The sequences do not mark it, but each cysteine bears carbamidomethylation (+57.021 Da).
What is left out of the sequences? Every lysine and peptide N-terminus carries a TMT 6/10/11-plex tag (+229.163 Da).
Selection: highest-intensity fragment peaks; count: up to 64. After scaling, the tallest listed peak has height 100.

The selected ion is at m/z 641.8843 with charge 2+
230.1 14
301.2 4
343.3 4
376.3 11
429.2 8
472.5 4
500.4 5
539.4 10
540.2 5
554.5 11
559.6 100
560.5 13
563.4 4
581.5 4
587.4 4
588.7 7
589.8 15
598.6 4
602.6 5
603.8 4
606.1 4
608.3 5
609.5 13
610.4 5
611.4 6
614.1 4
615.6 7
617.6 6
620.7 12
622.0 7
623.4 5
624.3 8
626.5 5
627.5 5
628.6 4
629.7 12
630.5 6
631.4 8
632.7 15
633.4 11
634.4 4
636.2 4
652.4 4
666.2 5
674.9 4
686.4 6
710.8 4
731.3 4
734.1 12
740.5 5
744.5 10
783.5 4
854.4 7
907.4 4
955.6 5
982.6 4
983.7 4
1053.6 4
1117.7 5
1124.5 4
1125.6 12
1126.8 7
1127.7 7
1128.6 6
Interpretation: AQAMIYK - almost certain
Elemental formula: C53[13C]8H101N11[15N]2O14S
Monoisotopic mass: 1281.7521 Da
Backbone bonds with an ion: 6 of 6
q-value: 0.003
Observed mass: 1281.754 Da
Residues whose order the peaks leave open: none
Identified fragments: 301.2: b1; 376.3: y1; 429.2: b2; 500.4: b3; 539.4: y2; 540.2: y2 isotope; 631.4: b4; 632.7: parent-H2O++; 652.4: y3; 744.5: b5; 783.5: y4; 854.4: y5; 907.4: b6; 982.6: y6

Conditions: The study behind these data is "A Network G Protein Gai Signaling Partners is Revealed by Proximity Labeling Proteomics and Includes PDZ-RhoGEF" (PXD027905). In terms of species, the sample is from Homo sapiens. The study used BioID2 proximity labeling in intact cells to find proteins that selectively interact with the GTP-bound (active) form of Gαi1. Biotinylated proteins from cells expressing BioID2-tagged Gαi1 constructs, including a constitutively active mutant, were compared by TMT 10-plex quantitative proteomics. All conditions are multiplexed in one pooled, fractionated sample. The digestion used trypsin. The peptide ions were fragmented by CID; the mass spectrometer was Orbitrap Fusion. MS2 resolution: low (0.5 m/z tolerance).